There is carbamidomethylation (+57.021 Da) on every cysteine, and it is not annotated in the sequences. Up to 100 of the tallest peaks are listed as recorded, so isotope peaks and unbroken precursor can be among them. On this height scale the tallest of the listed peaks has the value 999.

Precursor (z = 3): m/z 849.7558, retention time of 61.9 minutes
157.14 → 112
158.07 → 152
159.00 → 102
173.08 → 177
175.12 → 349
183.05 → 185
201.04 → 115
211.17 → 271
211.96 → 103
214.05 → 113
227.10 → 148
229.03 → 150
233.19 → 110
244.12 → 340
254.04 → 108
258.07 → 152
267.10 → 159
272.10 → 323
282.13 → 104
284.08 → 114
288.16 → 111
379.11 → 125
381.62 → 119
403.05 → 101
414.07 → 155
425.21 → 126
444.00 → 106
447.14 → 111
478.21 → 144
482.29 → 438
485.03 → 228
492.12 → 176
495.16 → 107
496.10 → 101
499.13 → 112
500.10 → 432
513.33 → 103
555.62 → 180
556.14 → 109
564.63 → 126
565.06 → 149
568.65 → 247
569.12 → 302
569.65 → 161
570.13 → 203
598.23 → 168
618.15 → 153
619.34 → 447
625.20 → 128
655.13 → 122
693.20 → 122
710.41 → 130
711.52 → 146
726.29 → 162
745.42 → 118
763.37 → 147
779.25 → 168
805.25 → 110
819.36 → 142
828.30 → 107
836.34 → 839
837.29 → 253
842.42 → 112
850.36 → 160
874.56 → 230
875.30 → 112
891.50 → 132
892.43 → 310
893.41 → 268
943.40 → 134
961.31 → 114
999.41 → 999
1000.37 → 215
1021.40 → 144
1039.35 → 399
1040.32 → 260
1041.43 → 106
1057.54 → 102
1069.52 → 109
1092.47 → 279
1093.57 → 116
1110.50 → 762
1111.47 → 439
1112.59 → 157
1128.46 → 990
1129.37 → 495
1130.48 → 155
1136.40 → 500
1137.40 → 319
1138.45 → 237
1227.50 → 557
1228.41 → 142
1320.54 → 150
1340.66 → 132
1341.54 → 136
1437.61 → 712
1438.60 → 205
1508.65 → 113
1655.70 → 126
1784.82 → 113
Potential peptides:
1) EAAIQLHEFAPLVEYGCHGHLR [almost certain]
Formula: C114H171N33O32S
Share of listed intensity explained: 60%
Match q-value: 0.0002
Precursor neutral mass: 2546.246 Da
Residues whose order the peaks leave open: E1-A2, I4-Q5
Matched peaks:
m/z 158.07: y1-NH3
m/z 173.08: a2
m/z 175.12: y1
m/z 183.05: b2-H2O
m/z 201.04: b2
m/z 244.12: a3
m/z 254.04: b3-H2O
m/z 272.10: b3
m/z 288.16: y2
m/z 425.21: y3
m/z 482.29: y4
m/z 495.16: b5-H2O
m/z 500.10: y8++
m/z 513.33: b5
m/z 619.34: y5
m/z 710.41: b13++ or y12-H2O++
m/z 763.37: b7
m/z 779.25: y6
m/z 819.36: y7-NH3 or y14-H2O++
m/z 828.30: y14++
m/z 836.34: y7
m/z 837.29: y7 M+1
m/z 892.43: b8
m/z 961.31: y16++
m/z 999.41: y8
m/z 1000.37: y8 M+1
m/z 1021.40: b9-H2O
m/z 1039.35: b9
m/z 1040.32: b9 M+1
m/z 1092.47: b10-H2O
m/z 1093.57: b10-H2O M+1
m/z 1110.50: b10
m/z 1111.47: b10 M+1
m/z 1128.46: y9
m/z 1129.37: y9 M+1
m/z 1227.50: y10
m/z 1228.41: y10 M+1
m/z 1340.66: y11
m/z 1341.54: y11 M+1
m/z 1437.61: y12
m/z 1438.60: y12 M+1
m/z 1508.65: y13
m/z 1655.70: y14
m/z 1784.82: y15

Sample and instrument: The digest was prepared with trypsin. These are HCD spectra. Expect fragment mass errors of up to 0.5 m/z.